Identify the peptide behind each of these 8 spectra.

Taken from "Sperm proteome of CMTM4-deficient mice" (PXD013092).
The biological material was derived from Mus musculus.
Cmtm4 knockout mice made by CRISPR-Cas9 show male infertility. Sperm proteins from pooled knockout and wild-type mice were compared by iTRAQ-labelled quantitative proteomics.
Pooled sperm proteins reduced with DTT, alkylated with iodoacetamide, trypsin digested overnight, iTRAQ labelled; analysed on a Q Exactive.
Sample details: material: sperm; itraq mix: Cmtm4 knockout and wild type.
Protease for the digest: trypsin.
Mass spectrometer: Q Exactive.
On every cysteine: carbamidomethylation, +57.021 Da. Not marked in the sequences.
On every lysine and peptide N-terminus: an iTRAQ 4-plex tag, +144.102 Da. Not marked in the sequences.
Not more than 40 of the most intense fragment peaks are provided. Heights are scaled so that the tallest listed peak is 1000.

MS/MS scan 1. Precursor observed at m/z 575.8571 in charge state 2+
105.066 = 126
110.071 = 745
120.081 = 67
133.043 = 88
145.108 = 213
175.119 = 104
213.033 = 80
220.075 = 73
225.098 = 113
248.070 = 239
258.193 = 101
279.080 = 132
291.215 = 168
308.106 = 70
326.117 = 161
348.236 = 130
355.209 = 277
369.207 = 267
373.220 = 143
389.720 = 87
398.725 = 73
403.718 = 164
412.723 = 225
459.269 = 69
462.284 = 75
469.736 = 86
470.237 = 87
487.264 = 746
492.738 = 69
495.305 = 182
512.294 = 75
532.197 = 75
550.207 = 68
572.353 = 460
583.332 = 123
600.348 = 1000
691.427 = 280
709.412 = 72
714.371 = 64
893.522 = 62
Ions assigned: y1 +K 291.215, y2 +G 348.236, y3 +F 495.305, y5 +PV 691.427, y7 +TT 893.522, b1 +L 258.193, immonium F 120.081, whole tag 145.108
Top hit: LTTPVFGK (confidence 0.90)
Mods: only the fixed ones
Chemical formula: C49[13C]6H91N11[15N]2O13
Explained intensity: 16%
Bond coverage: 5 of 7
Residues the ladder does not order: P4-V5

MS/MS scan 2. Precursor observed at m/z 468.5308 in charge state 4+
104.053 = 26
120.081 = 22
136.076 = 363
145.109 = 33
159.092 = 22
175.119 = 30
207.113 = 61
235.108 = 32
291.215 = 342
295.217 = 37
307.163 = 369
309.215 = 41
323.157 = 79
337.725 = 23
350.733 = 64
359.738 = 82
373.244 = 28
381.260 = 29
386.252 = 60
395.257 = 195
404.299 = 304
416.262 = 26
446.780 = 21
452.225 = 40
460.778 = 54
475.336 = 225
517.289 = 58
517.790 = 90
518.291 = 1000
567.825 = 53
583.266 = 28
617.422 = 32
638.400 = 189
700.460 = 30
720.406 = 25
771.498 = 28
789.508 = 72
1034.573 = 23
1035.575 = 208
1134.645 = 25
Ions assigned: y1 +K 291.215, y2 +L 404.299, y3 +A 475.336, y4 +Y 638.400, b3 +KTV 617.422, b3^2+ 309.215, b4^2+ +T 359.738, b5 +A 789.508, b5^2+ 395.257, b6^2+ +M 460.778, b7 +D 1035.575, b7^2+ 518.291, b8 +V 1134.645, b8^2+ 567.825, b4-H2O 700.460, b4-H2O^2+ 350.733, b5-H2O 771.498, b5-H2O^2+ 386.252, int. YA-CO 207.113, int. YA 235.108, immonium M 104.053, immonium Y 136.076, whole tag 145.109
Top hit: KTVTAMDVVYALK (confidence 0.99)
Mods: only the fixed ones
Chemical formula: C77[13C]9H147N18[15N]3O22S
Explained intensity: 79%
Bond coverage: 10 of 12
Residues the ladder does not order: K1-V3

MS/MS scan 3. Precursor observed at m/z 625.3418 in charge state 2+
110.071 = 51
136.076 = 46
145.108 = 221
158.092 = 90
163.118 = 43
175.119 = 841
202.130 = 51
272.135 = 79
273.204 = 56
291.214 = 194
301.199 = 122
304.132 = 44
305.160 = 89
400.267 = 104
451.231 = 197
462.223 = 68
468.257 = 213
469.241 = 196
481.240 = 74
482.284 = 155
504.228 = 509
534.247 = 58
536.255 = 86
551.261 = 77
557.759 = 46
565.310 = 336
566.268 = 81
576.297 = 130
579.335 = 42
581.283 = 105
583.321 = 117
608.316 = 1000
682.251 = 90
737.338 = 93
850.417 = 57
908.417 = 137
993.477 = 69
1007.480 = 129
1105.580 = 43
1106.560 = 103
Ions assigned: y1 +K 291.214, y6 737.338, y7 +L 850.417, b1 +G 202.130, b2 +V 301.199, b3 +V 400.267, a2 273.204, whole tag 145.108
Top hit: GVVLGGCGDK (confidence 0.90)
Mods: only the fixed ones
Chemical formula: C47[13C]6H92N14[15N]2O16S
Explained intensity: 14%
Bond coverage: 5 of 9
Residues the ladder does not order: G5-D9

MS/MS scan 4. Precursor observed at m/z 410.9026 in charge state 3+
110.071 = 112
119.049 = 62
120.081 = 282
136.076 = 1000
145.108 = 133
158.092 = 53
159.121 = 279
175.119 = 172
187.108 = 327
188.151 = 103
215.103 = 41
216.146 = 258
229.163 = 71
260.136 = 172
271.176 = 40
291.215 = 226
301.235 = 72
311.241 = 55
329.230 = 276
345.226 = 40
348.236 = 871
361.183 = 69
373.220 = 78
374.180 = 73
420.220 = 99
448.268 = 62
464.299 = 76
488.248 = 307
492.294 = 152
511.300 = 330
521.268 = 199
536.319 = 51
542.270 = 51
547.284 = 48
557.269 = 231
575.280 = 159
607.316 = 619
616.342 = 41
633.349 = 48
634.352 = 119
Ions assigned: y1 +K 291.215, y2 +G 348.236, y3 +Y 511.300, b1 +A 216.146, b2 +I 329.230, b3 +Y 492.294, b4 +D 607.316, a1 188.151, a2 301.235, a3 464.299, immonium Y 136.076, whole tag 145.108
Top hit: AIYDIYGK (confidence 0.99)
Mods: only the fixed ones
Chemical formula: C53[13C]6H91N11[15N]2O15
Explained intensity: 55%
Bond coverage: 7 of 7
Residues the ladder does not order: none

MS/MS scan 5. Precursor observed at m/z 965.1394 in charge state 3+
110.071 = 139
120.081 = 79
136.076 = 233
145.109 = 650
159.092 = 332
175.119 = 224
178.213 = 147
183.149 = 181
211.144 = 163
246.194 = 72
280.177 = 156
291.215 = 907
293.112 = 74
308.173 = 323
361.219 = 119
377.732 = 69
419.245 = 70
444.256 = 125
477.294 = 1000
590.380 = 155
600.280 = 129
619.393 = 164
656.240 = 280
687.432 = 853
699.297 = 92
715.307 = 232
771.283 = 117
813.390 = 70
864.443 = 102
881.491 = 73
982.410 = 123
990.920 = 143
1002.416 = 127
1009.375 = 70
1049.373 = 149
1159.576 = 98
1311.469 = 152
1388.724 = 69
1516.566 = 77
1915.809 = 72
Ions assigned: y1 +K 291.215, y2 +W 477.294, y3 +L 590.380, y4 +P 687.432, b1 +Y 308.173, b3 +YE 600.280, b4 +D 715.307, b7 +TAD 1002.416, b15^2+ 990.920, b15-NH3^2+ 982.410, a1 280.177, int. LP-CO 183.149, int. LP 211.144, int. YE 293.112, immonium Y 136.076, immonium W 159.092, whole tag 145.109
Top hit: YYEDTADEYRDQEGTLLPLWK (confidence 0.90)
Mods: only the fixed ones
Chemical formula: C126[13C]6H193N29[15N]2O42
Explained intensity: 69%
Bond coverage: 9 of 20
Residues the ladder does not order: Y2-E3, T5-D7, E8-T15

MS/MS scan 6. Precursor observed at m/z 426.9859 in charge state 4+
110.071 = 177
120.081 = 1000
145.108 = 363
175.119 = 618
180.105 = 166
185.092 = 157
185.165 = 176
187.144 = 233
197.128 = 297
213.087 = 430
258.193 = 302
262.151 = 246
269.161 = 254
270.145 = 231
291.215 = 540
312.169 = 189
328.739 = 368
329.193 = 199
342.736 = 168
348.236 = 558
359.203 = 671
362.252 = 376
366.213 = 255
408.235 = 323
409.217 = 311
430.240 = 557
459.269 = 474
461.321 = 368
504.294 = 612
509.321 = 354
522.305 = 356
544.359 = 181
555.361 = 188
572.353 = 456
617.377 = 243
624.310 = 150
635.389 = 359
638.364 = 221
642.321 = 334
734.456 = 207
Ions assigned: y1 +R 175.119, y2 +S 262.151, y3 +P 359.203, y3^2+ 180.105, y4 +A 430.240, y6 +PD 642.321, b1 +L 258.193, b3 +YT 522.305, b4 +L 635.389, b5 +V 734.456, y6-H2O 624.310, b3-H2O 504.294, b4-H2O 617.377, whole tag 145.108
Top hit: LYTLVLTDPDAPSR (confidence 0.99)
Mods: only the fixed ones
Chemical formula: C74[13C]3H125N18[15N]O24
Explained intensity: 38%
Bond coverage: 9 of 13
Residues the ladder does not order: Y2-T3, L6-D8, P9-D10

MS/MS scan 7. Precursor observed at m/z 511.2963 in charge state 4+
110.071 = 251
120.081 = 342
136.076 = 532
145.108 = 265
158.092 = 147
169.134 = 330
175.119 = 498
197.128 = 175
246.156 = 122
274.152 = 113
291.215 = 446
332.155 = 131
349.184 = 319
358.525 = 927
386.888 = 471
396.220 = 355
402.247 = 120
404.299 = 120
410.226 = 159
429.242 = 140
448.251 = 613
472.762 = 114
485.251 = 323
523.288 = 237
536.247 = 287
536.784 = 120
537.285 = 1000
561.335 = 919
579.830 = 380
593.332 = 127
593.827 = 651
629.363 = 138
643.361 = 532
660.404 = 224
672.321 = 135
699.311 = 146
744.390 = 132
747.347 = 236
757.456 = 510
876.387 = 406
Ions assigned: y1 +R 175.119, y3 +SS 349.184, y4 +V 448.251, y5 +L 561.335, y6 +V 660.404, y7 +P 757.456, b3 +AGH 410.226, b5 +FD 672.321, b6^2+ +K 472.762, b7^2+ +E 537.285, b7^3+ 358.525, b8^2+ +I 593.827, b8^3+ 396.220, b9^2+ +V 643.361, b9^3+ 429.242, y1-NH3 158.092, y3-NH3 332.155, int. VP-CO 169.134, int. VP 197.128, int. KE 402.247, immonium H 110.071, immonium F 120.081, whole tag 145.108
Top hit: AGHFDKEIVPVLVSSR (confidence 0.99)
Mods: only the fixed ones
Chemical formula: C87[13C]6H152N24[15N]2O25
Explained intensity: 67%
Bond coverage: 11 of 15
Residues the ladder does not order: A1-H3, F4-D5

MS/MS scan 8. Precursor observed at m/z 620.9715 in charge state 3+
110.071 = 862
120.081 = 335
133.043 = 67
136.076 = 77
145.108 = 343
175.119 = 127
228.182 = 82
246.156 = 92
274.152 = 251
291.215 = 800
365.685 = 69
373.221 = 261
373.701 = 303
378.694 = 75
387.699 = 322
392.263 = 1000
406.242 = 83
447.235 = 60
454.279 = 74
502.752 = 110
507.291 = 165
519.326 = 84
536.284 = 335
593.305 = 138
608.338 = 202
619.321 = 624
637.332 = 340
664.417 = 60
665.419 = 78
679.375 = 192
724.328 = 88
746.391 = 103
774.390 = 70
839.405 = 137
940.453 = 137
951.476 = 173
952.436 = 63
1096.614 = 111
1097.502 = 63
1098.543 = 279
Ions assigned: y1 +K 291.215, y2 +T 392.263, y3 +D 507.291, y4 +T 608.338, y5 +A 679.375, y6 +C 839.405, y7 +T 940.453, b1 +E 274.152, b2 +V 373.221, b3 +Y 536.284, b4 +T 637.332, b5 +H 774.390, b5^2+ 387.699, b4-H2O 619.321, b5-H2O^2+ 378.694, b7-H2O^2+ 502.752, a1 246.156, a5 746.391, immonium H 110.071, immonium F 120.081, immonium C(cam) 133.043, immonium Y 136.076, whole tag 145.108
Top hit: EVYTHFTCATDTK (confidence 0.99)
Mods: only the fixed ones
Chemical formula: C76[13C]6H125N19[15N]2O26S
Explained intensity: 78%
Bond coverage: 12 of 12
Residues the ladder does not order: none